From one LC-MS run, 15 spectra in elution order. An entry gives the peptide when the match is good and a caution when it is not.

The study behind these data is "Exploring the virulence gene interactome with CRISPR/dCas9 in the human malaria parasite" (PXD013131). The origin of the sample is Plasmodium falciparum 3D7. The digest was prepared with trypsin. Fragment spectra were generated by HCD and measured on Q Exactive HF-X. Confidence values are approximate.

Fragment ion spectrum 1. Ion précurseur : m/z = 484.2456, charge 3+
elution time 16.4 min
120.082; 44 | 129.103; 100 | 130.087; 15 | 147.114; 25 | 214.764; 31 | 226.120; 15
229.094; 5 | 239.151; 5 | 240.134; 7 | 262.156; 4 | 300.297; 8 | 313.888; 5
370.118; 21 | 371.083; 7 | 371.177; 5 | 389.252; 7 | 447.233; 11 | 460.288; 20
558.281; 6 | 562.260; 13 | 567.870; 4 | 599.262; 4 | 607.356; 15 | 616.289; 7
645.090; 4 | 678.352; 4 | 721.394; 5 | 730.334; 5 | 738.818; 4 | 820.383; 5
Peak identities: 120.082 imm F, 129.103 y1-H2O, 130.087 y1-NH3, 147.114 y1, 229.094 int(NN), 239.151 b2-H2O, 240.134 b2-NH3, 371.177 b3-NH3, 389.252 y3, 460.288 y4, 599.262 b5-NH3, 607.356 y5, 616.289 b5, 730.334 b6
Top hit: KQMNNNNFANKK - 0.99
Formula: C60H99N21O19S; Theoretical neutral mass: 1449.7147 Da; Bonds covered: 6 of 11; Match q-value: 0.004

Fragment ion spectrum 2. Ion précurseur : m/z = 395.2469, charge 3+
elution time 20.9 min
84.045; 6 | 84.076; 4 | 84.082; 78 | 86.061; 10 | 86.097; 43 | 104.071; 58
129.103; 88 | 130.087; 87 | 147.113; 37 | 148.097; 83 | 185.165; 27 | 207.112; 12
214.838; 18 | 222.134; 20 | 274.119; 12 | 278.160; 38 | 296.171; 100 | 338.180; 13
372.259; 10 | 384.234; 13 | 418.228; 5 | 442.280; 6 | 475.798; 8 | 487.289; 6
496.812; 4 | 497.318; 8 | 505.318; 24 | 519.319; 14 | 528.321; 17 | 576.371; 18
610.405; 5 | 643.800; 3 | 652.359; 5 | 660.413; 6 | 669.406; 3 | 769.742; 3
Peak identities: 84.045 imm Q-NH3, 84.082 imm K-NH3, 86.097 imm L/I, 129.103 y1-H2O, 130.087 y1-NH3, 147.113 y1, 384.234 b3, 418.228 y4, 475.798 b8²⁺, 497.318 b4, 505.318 y9-H2O²⁺, 519.319 b9²⁺, 610.405 b5, 669.406 y6-H2O
Top hit: RQVLIRPSSK - 0.95
Formula: C51H94N18O14; Theoretical neutral mass: 1182.7197 Da; Bonds covered: 6 of 9; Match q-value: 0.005

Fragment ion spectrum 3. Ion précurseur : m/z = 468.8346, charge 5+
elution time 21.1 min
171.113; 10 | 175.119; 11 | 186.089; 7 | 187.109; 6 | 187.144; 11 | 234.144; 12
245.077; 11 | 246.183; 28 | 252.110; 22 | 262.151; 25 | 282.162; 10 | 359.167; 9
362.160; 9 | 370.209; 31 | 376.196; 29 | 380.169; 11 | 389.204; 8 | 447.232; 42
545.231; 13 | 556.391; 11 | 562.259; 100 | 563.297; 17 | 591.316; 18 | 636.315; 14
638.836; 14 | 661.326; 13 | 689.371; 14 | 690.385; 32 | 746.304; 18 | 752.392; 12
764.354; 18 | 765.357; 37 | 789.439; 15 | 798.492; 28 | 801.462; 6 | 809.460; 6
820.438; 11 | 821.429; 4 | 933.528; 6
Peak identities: no assignments
Top hit: unidentified

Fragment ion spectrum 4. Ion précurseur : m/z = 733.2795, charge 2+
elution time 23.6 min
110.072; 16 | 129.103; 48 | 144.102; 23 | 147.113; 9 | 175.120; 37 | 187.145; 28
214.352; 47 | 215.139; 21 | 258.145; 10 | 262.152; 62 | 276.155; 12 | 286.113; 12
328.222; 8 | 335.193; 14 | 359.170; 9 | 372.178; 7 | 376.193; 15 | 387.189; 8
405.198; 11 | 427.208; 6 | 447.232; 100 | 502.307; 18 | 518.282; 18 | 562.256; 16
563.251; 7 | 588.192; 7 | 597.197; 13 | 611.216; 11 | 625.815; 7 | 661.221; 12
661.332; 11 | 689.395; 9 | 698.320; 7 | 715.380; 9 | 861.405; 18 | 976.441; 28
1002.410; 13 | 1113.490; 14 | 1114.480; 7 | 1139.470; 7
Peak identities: no assignments
Top hit: unidentified

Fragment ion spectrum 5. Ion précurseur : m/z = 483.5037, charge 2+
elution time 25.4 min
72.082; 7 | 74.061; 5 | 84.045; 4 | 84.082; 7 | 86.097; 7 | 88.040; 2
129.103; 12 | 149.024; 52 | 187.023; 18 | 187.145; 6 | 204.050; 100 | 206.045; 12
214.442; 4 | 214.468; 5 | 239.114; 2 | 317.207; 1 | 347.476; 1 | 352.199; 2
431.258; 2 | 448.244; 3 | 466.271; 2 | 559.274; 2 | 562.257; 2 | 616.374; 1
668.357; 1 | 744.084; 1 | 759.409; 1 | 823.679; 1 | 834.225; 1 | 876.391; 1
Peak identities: no assignments
Top hit: unknown

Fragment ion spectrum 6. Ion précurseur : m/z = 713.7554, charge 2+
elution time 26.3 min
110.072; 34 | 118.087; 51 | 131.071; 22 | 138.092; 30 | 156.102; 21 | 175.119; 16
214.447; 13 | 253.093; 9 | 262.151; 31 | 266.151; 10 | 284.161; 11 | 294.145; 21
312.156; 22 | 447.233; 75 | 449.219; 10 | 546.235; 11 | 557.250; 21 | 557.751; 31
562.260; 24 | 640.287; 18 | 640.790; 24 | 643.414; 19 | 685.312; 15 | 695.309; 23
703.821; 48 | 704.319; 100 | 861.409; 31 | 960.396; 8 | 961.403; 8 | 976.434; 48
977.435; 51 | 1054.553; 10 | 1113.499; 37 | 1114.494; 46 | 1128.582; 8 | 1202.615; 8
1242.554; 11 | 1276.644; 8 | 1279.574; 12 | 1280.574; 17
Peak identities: no assignments
Top hit: unidentified

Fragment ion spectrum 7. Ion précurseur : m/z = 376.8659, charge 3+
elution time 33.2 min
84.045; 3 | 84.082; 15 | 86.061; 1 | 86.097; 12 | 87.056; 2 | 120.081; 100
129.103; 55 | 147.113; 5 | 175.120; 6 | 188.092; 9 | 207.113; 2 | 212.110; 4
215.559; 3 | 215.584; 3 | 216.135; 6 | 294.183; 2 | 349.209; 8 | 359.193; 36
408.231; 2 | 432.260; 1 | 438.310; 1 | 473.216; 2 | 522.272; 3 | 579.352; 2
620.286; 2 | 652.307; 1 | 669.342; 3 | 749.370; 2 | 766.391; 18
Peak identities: 84.082 imm K-NH3, 87.056 imm N, 120.081 imm F, 129.103 y1-H2O, 147.113 y1, 207.113 a2, 216.135 int(SK), 294.183 y2, 408.231 y3, 473.216 int(PFNN), 522.272 y4, 620.286 int(PFNNF), 652.307 y5-NH3, 669.342 y5, 749.370 y6-NH3, 766.391 y6
Top hit: FSKPFNNFK - 0.98
Formula: C55H77N13O13; Theoretical neutral mass: 1127.5764 Da; Bonds covered: 6 of 8; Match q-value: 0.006

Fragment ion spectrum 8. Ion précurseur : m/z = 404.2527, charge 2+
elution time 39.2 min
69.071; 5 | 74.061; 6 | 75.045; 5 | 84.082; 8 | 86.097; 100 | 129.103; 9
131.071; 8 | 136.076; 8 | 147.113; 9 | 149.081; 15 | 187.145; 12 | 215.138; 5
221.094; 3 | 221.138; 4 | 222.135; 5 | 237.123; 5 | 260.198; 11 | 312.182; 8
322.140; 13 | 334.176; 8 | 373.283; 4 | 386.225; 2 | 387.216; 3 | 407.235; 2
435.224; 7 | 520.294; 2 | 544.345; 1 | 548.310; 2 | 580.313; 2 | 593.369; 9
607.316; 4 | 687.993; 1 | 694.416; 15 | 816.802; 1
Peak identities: 74.061 imm T, 84.082 imm K-NH3, 86.097 imm L/I, 129.103 y1-H2O, 136.076 imm Y, 147.113 y1, 187.145 int(TL-CO), 215.138 int(TL), 221.094 b2, 260.198 y2, 322.140 b3, 373.283 y3, 435.224 b4, 548.310 b5
Top hit: GYTLILK - 0.40 or SSFLLLK - 0.15 or none of these - 0.45
The evidence is split between these peptides.

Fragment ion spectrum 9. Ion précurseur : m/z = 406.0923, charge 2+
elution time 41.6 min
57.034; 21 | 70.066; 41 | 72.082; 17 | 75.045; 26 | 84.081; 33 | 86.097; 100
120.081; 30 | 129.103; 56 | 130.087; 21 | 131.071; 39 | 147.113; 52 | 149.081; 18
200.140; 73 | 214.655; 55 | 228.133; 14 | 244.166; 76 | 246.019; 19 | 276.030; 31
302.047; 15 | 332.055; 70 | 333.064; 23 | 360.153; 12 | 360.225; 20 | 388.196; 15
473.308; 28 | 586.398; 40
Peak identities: no assignments
Top hit: unknown

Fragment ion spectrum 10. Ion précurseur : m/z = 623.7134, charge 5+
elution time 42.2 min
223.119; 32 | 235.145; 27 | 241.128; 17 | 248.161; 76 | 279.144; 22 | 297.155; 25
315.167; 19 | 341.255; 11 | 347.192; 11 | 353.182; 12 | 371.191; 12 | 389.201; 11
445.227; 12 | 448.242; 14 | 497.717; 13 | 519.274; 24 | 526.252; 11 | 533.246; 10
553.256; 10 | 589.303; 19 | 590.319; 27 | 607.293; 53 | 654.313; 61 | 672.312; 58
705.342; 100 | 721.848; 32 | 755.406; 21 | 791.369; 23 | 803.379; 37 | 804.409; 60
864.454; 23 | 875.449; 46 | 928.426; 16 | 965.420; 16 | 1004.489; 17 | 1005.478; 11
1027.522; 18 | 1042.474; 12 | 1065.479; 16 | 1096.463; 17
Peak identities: 248.161 y2, 341.255 b3, 353.182 int(SAPP), 526.252 y4, 654.313 y5, 672.312 y11²⁺, 721.848 y12²⁺, 755.406 b14²⁺, 791.369 y6, 803.379 y13²⁺, 928.426 y7, 1042.474 y8, 1065.479 y18-NH3²⁺
Top hit: KVIM[Oxidation]SAPPKDDTPIYVMGINHHQYDTK - 0.90
Formula: C138H216N36O42S2; Theoretical neutral mass: 3113.5314 Da; Bonds covered: 10 of 26; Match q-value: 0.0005

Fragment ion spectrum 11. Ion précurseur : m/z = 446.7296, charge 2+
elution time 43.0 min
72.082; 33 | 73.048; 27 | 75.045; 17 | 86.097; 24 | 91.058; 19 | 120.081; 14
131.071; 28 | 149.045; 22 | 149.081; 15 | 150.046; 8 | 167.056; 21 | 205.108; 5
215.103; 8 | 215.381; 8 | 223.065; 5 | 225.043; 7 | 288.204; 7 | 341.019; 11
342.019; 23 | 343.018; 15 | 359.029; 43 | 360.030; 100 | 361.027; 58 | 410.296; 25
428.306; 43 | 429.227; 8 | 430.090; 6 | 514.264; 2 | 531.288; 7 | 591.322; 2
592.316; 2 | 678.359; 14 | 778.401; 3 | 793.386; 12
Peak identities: 72.082 imm V, 86.097 imm L/I, 120.081 imm F, 215.103 b2, 288.204 y2, 514.264 y4-NH3, 531.288 y4, 678.359 y5, 793.386 y6
Top hit: VDFNEIR - 0.80 or none of these - 0.20

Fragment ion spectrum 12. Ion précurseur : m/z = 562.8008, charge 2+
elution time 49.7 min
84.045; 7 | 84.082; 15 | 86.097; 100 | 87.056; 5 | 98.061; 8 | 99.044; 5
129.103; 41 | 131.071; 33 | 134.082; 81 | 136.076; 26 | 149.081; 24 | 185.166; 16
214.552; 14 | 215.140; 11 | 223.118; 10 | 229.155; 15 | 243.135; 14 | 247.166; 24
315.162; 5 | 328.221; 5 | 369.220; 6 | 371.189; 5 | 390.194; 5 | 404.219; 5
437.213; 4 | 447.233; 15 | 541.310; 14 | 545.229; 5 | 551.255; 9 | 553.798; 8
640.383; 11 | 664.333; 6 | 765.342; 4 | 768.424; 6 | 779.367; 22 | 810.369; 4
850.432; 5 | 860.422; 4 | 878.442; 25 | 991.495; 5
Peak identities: no assignments
Top hit: no confident match

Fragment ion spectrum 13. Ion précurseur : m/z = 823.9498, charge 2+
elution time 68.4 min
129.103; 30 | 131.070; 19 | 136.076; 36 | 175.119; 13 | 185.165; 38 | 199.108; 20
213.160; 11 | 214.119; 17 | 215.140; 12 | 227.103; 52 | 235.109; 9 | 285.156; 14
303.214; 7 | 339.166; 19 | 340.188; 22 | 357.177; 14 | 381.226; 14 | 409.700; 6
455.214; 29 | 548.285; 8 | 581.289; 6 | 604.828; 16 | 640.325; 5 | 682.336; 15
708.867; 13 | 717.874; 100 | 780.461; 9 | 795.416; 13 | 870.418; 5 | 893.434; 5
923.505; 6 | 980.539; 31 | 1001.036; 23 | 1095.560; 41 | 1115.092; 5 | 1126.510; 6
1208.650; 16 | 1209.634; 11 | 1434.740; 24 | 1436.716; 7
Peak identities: no assignments
Top hit: none found

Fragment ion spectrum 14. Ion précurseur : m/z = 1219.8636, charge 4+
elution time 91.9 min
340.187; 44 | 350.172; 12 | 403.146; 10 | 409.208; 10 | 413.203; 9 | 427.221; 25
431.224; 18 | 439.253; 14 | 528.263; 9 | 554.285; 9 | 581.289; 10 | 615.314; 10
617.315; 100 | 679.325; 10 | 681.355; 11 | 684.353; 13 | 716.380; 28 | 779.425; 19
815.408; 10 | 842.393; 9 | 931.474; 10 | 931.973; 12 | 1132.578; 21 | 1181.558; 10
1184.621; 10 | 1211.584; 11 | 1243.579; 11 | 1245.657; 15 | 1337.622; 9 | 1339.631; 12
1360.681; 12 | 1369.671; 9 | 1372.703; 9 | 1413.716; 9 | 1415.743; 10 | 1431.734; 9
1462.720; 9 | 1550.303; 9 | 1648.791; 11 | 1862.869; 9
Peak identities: no assignments
Top hit: no reliable match

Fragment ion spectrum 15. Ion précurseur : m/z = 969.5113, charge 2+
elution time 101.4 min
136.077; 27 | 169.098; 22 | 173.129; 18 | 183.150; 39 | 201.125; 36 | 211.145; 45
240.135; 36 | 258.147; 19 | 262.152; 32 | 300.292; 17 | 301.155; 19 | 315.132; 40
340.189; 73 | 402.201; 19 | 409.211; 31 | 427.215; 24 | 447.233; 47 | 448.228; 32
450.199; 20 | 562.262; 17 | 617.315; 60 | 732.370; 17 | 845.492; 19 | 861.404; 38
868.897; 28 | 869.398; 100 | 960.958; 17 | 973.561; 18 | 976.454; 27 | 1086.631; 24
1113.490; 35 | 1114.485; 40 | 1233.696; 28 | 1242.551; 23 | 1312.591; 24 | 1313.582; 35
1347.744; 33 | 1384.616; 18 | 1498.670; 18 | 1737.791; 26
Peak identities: 136.077 imm Y, 315.132 b3, 845.492 y7, 973.561 y8, 1086.631 y9, 1233.696 y10, 1347.744 y11
Top hit: AENYLNFLQMNLLNLK - 0.90
Formula: C88H140N22O25S; Theoretical neutral mass: 1937.0081 Da; Bonds covered: 6 of 15; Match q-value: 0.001